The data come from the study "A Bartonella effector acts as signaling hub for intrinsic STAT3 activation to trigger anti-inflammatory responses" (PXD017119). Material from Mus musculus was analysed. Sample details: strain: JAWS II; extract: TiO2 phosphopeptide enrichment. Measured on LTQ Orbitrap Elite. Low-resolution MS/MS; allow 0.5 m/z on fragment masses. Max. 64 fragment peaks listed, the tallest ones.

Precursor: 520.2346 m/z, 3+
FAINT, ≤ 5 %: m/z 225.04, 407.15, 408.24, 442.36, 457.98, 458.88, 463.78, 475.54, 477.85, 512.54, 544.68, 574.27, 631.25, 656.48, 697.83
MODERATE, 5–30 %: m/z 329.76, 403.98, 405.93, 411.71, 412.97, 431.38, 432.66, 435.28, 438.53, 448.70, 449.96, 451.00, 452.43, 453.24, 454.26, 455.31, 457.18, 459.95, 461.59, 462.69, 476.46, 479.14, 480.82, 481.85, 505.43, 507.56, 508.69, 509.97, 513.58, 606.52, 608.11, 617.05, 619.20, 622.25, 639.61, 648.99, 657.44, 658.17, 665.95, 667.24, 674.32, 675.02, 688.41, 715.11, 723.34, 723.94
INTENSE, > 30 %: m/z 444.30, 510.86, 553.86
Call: IDSHPSPS(ph)HSSTVK
Assignment confidence: 0.50
Other candidates: IDSHPS(ph)PSHSSTVK 0.15; IDSHPSPSHS(ph)STVK 0.15; IDSHPSPSHSS(ph)TVK 0.10
Localization is not certain.
Source protein: THO complex subunit 2 (Thoc2, B1AZI6); Taxon: Mus musculus; Observed mass: 1557.682 Da
Assignments, taking the likeliest candidate: 510.86 b9-18(2+), 444.30 y12(3+), 553.86 y10(2+), 665.95 y12(2+), 461.59 y8(2+), 505.43 y9(2+), 723.34 y13(2+), 453.24 b4, 674.32 y13-98(2+), 435.28 b4-18, 617.05 y12-98(2+), 412.97 y8-98(2+) or y7(2+), 619.20 b6-18, 658.17 y6 or b13-98(2+), 622.25 y11(2+)